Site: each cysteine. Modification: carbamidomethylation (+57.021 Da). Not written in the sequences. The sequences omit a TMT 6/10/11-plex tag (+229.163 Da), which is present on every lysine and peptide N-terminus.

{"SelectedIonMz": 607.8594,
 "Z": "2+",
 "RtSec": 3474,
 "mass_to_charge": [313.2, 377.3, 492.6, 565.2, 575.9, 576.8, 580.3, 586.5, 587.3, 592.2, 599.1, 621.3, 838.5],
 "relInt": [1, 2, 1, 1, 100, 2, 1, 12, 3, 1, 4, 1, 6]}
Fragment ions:
838.5 → y8
599.1 → precursor-H2O++
ID: M(+15.99)PVGSPLLR
Match probability: 0.60

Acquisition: The sample was sourced from Homo sapiens. Sample conditions: fraction: 2. The peptides come from proteins digested with trypsin. Data were collected with CID fragmentation on Orbitrap Fusion Lumos. Fragment m/z values are accurate only to about 0.5.